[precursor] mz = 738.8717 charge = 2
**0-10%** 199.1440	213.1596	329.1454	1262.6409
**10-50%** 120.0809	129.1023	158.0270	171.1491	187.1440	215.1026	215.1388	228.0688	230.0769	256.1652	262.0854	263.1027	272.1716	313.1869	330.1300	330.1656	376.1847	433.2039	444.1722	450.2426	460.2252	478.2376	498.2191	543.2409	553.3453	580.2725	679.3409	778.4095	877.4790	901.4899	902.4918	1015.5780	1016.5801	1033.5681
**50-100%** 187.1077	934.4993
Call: DVDNVGVVVFGNDK
Estimated confidence: confident
Modified residues: none; Molecular formula: C64H101N17O23; Monoisotopic mass: 1475.7256 Da; Error: +2.2 ppm; Bond coverage: 10 of 13; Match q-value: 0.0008; Source protein: ATP synthase subunit alpha, mitochondrial (atp-1, Q9XXK1); Species: Caenorhabditis elegans; Observed mass: 1475.729 Da
Interpreted peaks: 120.0809 (F immonium), 129.1023 (y1-H2O), 171.1491 (internal VV-CO), 187.1077 (a2), 199.1440 (internal VV), 215.1026 (b2), 230.0769 (internal DN), 256.1652 (internal VGV), 329.1454 (internal VDN), 330.1300 (b3), 376.1847 (y3), 433.2039 (y4), 444.1722 (b4), 543.2409 (b5), 580.2725 (y5), 679.3409 (y6), 778.4095 (y7), 877.4790 (y8), 934.4993 (y9), 1033.5681 (y10), 1262.6409 (y12)

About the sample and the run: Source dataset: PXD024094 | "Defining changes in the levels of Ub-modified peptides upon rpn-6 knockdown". Organism of origin: Caenorhabditis elegans. Sample conditions: material: whole worms; genotype: wild type; time: day 5 of adulthood; extract: diGly (K-ε-GG) peptide enrichment; treatment: vector RNAi (control). Digestion protease: trypsin. Measured on Q Exactive HF (HCD).